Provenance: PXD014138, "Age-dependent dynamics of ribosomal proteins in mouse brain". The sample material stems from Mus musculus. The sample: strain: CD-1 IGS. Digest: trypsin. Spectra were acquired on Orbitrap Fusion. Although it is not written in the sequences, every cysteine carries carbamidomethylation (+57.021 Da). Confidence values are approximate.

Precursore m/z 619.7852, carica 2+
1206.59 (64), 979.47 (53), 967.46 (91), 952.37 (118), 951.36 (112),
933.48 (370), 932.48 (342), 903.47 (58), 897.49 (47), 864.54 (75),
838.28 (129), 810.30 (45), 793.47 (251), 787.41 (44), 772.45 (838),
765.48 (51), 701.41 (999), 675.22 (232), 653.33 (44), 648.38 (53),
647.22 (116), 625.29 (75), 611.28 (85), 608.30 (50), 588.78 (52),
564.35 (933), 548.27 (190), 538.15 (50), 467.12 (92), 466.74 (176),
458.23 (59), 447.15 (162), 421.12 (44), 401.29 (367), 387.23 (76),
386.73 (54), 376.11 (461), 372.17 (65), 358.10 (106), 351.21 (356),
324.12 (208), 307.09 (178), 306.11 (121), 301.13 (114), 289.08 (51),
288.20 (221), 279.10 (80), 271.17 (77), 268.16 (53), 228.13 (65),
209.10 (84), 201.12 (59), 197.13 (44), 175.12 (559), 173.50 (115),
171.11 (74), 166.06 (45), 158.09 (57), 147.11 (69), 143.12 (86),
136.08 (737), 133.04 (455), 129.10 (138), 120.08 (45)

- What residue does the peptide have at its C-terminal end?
  Arginine, i.e. R.

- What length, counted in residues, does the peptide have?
  Residue count: 9.

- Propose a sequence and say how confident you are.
  1. [+27.9949]-DYCAHYLIR [90%]

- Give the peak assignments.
  133.04  C(cam) immonium
136.08  Y immonium
158.09  y1-NH3
175.12  y1
209.10  int AH
271.17  y2-NH3
279.10  a2
288.20  y2
289.08  b2-H2O
301.13  int HY
307.09  b2
351.21  y5(2+)
372.17  int AHY
386.73  y6(2+)
401.29  y3
466.74  y7(2+)
467.12  b3
538.15  b4
548.27  y8(2+)
564.35  y4
647.22  a5
675.22  b5
701.41  y5
772.45  y6
838.28  b6
932.48  y7
933.48  y7 iso1
951.36  b7
952.37  b7 iso1

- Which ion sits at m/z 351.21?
  The ion observed at m/z 351.21 is y5(2+). It represents the last 5 residues (HYLIR), charge 2+.

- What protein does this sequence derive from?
  NADH dehydrogenase [ubiquinone] 1 beta subcomplex subunit 7 (Ndufb7, Q9CR61), residues 57 to 65.

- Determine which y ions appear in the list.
  y1, y2, y3, y4, y5, y6, y7 and y8.